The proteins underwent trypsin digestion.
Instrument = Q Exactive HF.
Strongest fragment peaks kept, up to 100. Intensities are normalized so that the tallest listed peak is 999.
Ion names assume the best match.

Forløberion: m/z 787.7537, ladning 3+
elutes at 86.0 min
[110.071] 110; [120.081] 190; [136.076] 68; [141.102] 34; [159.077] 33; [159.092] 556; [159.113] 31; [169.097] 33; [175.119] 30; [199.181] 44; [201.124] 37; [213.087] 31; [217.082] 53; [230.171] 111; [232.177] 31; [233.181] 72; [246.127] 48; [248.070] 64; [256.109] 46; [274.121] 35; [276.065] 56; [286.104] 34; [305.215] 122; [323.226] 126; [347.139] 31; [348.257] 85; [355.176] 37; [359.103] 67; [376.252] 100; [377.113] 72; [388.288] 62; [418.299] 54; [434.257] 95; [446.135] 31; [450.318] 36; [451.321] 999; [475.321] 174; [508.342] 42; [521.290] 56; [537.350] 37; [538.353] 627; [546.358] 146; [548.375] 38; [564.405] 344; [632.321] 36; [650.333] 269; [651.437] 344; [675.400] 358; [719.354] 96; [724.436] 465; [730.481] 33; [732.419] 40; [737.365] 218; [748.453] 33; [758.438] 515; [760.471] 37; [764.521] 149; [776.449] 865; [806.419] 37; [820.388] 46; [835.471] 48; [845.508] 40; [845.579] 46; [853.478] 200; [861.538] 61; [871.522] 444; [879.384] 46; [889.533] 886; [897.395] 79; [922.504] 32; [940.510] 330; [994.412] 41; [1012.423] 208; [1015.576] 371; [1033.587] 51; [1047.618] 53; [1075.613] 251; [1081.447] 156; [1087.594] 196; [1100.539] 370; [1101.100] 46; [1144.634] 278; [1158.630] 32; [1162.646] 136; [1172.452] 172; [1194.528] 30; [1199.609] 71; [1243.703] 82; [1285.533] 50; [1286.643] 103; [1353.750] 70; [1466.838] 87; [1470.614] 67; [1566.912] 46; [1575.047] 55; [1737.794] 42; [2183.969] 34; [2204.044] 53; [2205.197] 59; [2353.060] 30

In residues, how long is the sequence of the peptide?
Number of residues: 15.

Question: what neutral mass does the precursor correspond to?
Computed: 2360.239 Da. Method: (m/z − 1.00728) × 3.

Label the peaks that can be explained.
451.321 is y1 | 564.405 is y2 | 724.436 is y3 | 853.478 is y4 | 940.510 is y5 | 1100.539 is y6 | 1199.609 is y7 | 1286.643 is y8 | 376.252 is b1 | 475.321 is b2 | 546.358 is b3 | 675.400 is b4 | 776.449 is b5 | 889.533 is b6 | 1075.613 is b7 | 1162.646 is b8 | 835.471 is y4-H2O | 922.504 is y5-H2O | 758.438 is b5-H2O | 871.522 is b6-H2O | 1144.634 is b8-H2O | 1243.703 is b9-H2O | 348.257 is a1 | 748.453 is a5 | 861.538 is a6 | 1047.618 is a7 | 217.082 is int SE | 248.070 is int C[+57.0215]S | 256.109 is int WS-H2O | 274.121 is int WS | 347.139 is int SVC[+57.0215] | 359.103 is int C[+57.0215]SE-H2O | 377.113 is int C[+57.0215]SE | 159.092 is imm W | 305.215 is whole tag

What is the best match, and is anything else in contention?
#1 [+304.2071]-AVAETLWSVC[+57.0215]SEC[+57.0215]LK[+304.2071] | 0.99

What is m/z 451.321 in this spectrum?
At m/z 451.321 the ion is y1, which denotes the last residue (K), charge 1+.